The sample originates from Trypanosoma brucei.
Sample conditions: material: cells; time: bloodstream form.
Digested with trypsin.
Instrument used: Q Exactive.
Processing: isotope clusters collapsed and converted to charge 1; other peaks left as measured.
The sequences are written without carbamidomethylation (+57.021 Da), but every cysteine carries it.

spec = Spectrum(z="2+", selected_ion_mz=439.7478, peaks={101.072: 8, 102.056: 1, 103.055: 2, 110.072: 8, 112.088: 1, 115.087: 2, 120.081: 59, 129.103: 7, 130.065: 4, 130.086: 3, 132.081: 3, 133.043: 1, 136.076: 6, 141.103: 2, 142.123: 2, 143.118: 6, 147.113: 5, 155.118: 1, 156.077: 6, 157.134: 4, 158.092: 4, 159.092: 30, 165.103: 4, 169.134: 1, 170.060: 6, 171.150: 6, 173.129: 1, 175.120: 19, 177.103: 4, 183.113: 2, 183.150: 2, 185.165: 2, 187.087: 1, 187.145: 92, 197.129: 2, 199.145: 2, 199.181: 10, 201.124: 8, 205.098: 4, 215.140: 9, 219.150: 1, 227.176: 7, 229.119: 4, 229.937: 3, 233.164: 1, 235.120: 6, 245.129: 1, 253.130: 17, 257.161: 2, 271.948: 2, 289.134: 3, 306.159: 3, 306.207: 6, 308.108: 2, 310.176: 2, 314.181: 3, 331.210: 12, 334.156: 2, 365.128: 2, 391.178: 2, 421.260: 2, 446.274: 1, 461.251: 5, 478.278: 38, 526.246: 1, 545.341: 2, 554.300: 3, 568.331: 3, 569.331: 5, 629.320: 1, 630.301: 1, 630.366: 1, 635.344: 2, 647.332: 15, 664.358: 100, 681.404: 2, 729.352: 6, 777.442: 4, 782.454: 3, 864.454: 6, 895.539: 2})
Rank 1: TLWFGVR
P(correct): 99%
Chemical formula: C43H63N11O9 | Theoretical neutral mass: 877.4810 Da | Mass error: +0.0 ppm | Protein: Leucine-rich repeat protein (LRRP), putative (Tb11.01.4390, Q382S6) | Taxon: Trypanosoma brucei | Precursor neutral mass: 877.481 Da | Order not shown by the fragments: G5-V6
Peak identities: y5 at 664.358; a2 at 187.145; imm F at 120.081; y4 at 478.278; imm W at 159.092; y1 at 175.120; y5-NH3 at 647.332; y3 at 331.210; b2 at 215.140; y4-NH3 at 461.251; y1-NH3 at 158.092; y6 at 777.442; internal FG at 205.098; internal FG-CO at 177.103; internal WF-CO at 306.159; y3-NH3 at 314.181; internal WFG at 391.178; b2-H2O at 197.129; y2-NH3 at 257.161; internal WF at 334.156; imm R-NH3 at 112.088